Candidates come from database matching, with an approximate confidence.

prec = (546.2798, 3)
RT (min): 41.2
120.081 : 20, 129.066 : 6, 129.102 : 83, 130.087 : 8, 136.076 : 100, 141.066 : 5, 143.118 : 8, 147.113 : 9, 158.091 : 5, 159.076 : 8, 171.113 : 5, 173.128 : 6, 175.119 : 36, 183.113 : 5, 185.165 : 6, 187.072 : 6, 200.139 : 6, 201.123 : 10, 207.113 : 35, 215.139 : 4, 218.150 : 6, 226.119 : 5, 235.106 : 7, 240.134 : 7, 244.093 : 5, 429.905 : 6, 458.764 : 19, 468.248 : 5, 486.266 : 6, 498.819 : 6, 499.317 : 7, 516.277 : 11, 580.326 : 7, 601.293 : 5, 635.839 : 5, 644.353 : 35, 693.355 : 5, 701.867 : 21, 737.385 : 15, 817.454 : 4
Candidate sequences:
1. YADGAKDITRELER 0.99
Modified residues: none
Elemental formula: C69H113N21O25
Calculated monoisotopic mass: 1635.8216 Da
Precursor error: -2.5 ppm
Share of listed intensity explained: 63%
Precursor neutral mass: 1635.818 Da
Stretches of unproven order: G4-A5, I8-E13
Fragment ions: 129.066 (int GA); 136.076 (Y immonium); 158.091 (y1-NH3); 159.076 (int AD-CO); 175.119 (y1); 187.072 (int AD); 200.139 (int AK); 207.113 (a2); 215.139 (int IT); 235.106 (b2); 244.093 (int ADG); 429.905 (y11+++); 458.764 (y7++); 468.248 (y12+++); 486.266 (int DITR); 516.277 (y8++); 580.326 (y9++); 635.839 (y11-NH3++); 644.353 (y11++); 693.355 (y12-NH3++); 701.867 (y12++); 737.385 (y13++)

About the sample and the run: Digestion protease: trypsin. Which instrument and fragmentation? Q Exactive and HCD.